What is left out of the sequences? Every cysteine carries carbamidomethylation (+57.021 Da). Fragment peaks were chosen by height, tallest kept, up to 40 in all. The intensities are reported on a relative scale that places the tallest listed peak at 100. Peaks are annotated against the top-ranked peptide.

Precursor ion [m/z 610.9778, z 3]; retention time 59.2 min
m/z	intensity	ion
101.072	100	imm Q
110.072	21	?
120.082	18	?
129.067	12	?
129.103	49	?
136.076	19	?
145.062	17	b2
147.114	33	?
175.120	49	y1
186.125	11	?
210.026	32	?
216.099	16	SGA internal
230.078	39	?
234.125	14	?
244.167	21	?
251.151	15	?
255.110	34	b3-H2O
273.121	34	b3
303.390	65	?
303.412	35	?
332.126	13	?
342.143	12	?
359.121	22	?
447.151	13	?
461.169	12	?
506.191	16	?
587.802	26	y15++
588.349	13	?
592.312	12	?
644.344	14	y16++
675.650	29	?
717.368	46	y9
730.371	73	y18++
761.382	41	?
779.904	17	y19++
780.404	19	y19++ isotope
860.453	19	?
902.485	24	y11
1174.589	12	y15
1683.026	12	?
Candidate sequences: {"GSQVGDLGSGAGKGGGGGGSIR": "probable"}
Formula: C72H123N27O29
Monoisotopic mass: 1829.8980 Da
Precursor mass error: +7.4 ppm
Share of listed intensity explained: 45%
Bonds covered: 8 of 21
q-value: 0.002
Precursor neutral mass: 1829.912 Da
Termini: one end was not made by the enzyme

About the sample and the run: Sample organism: Drosophila melanogaster. Enzyme used for proteolysis: trypsin. MS2 fragmentation method: HCD.